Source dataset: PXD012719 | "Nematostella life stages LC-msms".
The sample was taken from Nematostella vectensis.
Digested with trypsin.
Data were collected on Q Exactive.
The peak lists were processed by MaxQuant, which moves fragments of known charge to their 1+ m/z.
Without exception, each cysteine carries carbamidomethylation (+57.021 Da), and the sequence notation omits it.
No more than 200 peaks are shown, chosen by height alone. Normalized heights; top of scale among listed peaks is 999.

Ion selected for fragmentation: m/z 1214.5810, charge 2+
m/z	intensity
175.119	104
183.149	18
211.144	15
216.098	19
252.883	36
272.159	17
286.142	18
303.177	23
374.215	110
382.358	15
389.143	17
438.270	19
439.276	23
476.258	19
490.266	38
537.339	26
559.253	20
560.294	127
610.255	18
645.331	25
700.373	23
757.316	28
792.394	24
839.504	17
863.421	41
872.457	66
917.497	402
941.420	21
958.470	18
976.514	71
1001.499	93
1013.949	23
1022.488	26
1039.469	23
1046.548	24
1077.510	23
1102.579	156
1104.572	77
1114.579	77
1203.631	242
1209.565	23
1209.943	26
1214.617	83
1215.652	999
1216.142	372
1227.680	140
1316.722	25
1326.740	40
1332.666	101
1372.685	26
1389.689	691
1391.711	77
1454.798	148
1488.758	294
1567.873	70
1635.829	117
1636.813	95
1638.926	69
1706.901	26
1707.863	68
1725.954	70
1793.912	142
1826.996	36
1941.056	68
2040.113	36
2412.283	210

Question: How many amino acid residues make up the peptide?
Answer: Residue count: 22.

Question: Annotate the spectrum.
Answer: 175.119 y1 | 303.177 y2 | 374.215 y3 | 560.294 y4 | 917.497 y7 | 1102.579 y9 | 1203.631 y10 | 1332.666 y11 | 1389.689 y12 | 1488.758 y13 | 1635.829 y14 | 1793.912 y16 | 286.142 b3 | 1039.469 b10

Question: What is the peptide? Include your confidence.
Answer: DGIDSFSAFVGETGQPFLWAQR
Confidence: high
Lower-ranked matches: none in contention

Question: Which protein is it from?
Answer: THO complex subunit 5 homolog (NEMVEDRAFT_v1g167837, A7S8S8), residues 429 to 450.

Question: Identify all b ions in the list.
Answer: b3 and b10.